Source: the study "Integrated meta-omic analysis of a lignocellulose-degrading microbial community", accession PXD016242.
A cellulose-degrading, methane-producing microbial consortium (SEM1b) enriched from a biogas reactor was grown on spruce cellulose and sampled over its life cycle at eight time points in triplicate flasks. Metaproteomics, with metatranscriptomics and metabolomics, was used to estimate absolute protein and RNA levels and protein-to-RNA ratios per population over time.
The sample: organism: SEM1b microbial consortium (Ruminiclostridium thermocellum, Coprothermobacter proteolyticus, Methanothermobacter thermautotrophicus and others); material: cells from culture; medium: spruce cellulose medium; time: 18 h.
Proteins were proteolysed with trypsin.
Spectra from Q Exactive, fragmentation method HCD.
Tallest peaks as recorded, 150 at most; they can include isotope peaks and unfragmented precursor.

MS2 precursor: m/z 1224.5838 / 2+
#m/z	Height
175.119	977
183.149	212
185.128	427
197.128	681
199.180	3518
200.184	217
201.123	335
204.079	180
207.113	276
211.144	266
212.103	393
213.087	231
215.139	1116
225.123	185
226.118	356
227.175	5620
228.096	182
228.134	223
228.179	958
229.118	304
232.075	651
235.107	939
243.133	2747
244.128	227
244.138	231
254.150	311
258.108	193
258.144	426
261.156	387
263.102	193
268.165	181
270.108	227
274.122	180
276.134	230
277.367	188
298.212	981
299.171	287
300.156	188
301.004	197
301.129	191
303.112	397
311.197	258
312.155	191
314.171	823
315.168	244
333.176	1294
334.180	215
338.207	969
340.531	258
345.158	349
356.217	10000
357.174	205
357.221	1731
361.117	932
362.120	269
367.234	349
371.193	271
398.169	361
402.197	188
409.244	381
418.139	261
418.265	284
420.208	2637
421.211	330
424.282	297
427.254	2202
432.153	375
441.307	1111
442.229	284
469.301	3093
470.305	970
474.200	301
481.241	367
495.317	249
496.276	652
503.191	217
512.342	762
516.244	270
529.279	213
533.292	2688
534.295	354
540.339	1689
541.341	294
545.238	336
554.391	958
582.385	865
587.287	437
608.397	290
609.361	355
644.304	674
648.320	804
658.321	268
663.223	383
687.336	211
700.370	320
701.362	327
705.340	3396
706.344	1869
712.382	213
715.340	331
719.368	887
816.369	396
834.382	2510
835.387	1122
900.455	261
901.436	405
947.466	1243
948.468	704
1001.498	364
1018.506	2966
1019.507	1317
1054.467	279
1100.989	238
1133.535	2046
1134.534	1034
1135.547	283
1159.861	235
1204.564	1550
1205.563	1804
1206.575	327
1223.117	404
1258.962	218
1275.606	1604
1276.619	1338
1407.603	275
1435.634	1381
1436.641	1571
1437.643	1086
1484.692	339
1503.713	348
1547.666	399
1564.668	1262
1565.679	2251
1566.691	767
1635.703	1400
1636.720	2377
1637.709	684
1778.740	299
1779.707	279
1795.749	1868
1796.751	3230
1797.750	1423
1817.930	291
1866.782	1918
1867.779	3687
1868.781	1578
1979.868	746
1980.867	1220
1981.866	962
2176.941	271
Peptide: LIELLAC(cam)AEC(cam)AADALEGDLSGEK
Match confidence: 50%
Not ruled out: LIEILAC(cam)AEC(cam)AADALEGDLSGEK - 50%
Measured neutral mass: 2447.153 Da
Ion assignments, taking the likeliest candidate: 185.128 [int LA]; 199.180 [a(2)]; 200.184 [a(2) 13C]; 201.123 [int LS]; 204.079 [int AC(cam)-28]; 215.139 [int IE-28]; 225.123 [int IE-18]; 227.175 [b(2)]; 228.179 [b(2) 13C]; 229.118 [int DL]; 232.075 [int AC(cam)]; 243.133 [int IE]; 244.138 [int IE 13C]; 258.108 [int AAD]; 258.144 [y(2)-18]; 298.212 [int LLA]; 300.156 [int DAL]; 303.112 [int AC(cam)A]; 314.171 [int ALE]; 315.168 [y(3)-18]; 333.176 [y(3)]; 334.180 [y(3) 13C]; 338.207 [b(3)-18]; 345.158 [int LAC(cam)]; 356.217 [b(3)]; 357.221 [b(3) 13C]; 361.117 [int C(cam)AE]; 362.120 [int C(cam)AE 13C]; 371.193 [int ADAL]; 402.197 [y(4)-18]; 418.139 [int C(cam)AAD]; 420.208 [y(4)]; 421.211 [y(4) 13C]; 427.254 [int ELLA]; 432.153 [int AC(cam)AE]; 441.307 [a(4)]; 469.301 [b(4)]; 470.305 [b(4) 13C]; 533.292 [y(5)]; 534.295 [y(5) 13C]; 554.391 [a(5)]; 582.385 [b(5)]; 648.320 [y(6)]; 687.336 [y(7)-18]; 705.340 [y(7)]; 706.344 [y(7) 13C]; 816.369 [y(8)-18]; 834.382 [y(8)]; 835.387 [y(8) 13C]; 947.466 [y(9)]; 948.468 [y(9) 13C]; 1018.506 [y(10)]; 1019.507 [y(10) 13C]; 1133.535 [y(11)]; 1134.534 [y(11) 13C]; 1135.547 [y(11) 13C2]; 1204.564 [y(12)]; 1205.563 [y(12) 13C]; 1206.575 [y(12) 13C2]; 1275.606 [y(13)]; 1276.619 [y(13) 13C]; 1435.634 [y(14)]; 1436.641 [y(14) 13C]; 1437.643 [y(14) 13C2]; 1564.668 [y(15)]; 1565.679 [y(15) 13C]; 1566.691 [y(15) 13C2]; 1635.703 [y(16)]; 1636.720 [y(16) 13C]; 1795.749 [y(17)]; 1796.751 [y(17) 13C]; 1797.750 [y(17) 13C2]; 1866.782 [y(18)]; 1867.779 [y(18) 13C]; 1868.781 [y(18) 13C2]; 1979.868 [y(19)]; 1980.867 [y(19) 13C]; 1981.866 [y(19) 13C2]